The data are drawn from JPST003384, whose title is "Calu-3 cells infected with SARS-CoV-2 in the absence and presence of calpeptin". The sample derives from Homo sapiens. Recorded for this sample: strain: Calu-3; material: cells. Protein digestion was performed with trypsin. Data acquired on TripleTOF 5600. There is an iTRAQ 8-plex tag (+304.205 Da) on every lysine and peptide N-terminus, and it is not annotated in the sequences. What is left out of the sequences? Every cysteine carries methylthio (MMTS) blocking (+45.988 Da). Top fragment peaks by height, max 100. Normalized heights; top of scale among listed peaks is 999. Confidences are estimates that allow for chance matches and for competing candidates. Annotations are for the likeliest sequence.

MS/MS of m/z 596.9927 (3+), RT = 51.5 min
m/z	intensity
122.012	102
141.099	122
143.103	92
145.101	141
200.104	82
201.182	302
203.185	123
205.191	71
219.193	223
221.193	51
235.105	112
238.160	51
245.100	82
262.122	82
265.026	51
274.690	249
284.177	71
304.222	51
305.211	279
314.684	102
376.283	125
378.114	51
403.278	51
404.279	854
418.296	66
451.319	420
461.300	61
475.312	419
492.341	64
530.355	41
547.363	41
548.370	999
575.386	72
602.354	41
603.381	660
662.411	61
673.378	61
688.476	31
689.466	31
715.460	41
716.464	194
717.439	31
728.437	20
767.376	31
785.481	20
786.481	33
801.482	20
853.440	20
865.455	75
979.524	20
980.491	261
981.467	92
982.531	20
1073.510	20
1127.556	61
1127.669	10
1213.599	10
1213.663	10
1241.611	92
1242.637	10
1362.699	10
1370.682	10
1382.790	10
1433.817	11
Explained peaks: y1+ +K (451.319) | y2+ +P (548.370) | y2++ (274.690) | y3+ +N (662.411) | y6+ +CDF (1073.510) | b1+ +V (404.279) | b2+ +A (475.312) | b3+ +Q (603.381) | b4+ +L (716.464) | b5+ +C (865.455) | b6+ +D (980.491) | b7+ +F (1127.556) | b8+ +N (1241.611) | a1+ (376.283) | a3+ (575.386) | a8+ (1213.599) | int(AQ) (200.104) | int(LCD) (378.114) | intact tag (305.211)
Candidate sequences:
1) VAQLCDFNPK: secure, 99%
Modifications: only the fixed ones; Formula: C65[13C]14H129N19[15N]2O21S2; Mass error: +2.2 ppm; Intensity explained: 65%; Bonds covered: 9 of 9; Organism: Homo sapiens; Precursor neutral mass: 1787.956 Da